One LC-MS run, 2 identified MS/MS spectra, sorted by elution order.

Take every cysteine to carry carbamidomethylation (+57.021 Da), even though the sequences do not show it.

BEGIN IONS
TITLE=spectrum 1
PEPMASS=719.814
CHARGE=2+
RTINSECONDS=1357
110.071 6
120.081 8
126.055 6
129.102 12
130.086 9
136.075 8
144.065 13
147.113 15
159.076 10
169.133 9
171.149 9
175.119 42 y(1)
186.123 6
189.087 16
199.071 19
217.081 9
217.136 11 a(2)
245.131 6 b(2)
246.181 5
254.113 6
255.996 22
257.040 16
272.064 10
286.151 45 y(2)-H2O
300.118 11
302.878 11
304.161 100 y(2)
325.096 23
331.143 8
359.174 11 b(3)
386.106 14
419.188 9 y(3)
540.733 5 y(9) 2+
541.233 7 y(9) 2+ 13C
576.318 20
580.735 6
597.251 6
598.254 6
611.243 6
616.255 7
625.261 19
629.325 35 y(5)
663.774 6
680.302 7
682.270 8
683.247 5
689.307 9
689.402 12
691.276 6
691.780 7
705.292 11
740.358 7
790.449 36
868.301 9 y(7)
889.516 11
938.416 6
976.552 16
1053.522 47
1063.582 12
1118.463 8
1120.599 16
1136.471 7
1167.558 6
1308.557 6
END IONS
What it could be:
#1 IMNVIGEPIDER with an iron(III) ion in place of three protons (+52.911 Da); the site is not settled	good

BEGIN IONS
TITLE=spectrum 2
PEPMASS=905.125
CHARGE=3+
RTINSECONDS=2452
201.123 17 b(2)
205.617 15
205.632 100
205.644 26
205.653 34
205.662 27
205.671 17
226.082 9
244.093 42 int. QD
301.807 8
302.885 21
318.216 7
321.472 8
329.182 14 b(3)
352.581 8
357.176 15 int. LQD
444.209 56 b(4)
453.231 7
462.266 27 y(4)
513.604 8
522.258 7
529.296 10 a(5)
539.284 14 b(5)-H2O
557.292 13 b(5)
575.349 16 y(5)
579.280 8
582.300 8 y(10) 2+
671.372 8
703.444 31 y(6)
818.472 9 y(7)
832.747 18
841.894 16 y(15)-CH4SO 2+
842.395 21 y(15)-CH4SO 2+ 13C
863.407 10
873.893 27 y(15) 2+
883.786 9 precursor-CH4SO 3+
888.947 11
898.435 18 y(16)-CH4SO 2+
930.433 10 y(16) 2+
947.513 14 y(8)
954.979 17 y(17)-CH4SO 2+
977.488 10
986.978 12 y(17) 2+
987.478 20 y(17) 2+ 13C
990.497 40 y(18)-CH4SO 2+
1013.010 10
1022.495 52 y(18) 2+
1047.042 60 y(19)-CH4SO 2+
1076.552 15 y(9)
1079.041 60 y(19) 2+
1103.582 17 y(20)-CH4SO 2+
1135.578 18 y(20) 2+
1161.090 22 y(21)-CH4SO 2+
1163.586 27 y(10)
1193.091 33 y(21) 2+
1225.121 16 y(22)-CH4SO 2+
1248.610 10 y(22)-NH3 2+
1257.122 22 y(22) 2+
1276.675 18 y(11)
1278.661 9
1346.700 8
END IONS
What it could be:
#1 SLQDIIAILGM(+15.99)DELSEEDKLTVSR and a sodium ion in place of a proton (+21.982 Da), position not fixed by the fragments	good

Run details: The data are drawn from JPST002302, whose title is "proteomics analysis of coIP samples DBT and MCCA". Origin (species): Mus musculus. Experimental condition: treatment: IgG control pull-down. The protein sample was treated with trypsin for digestion. Instrument used: Q Exactive. Fragmentation used: HCD.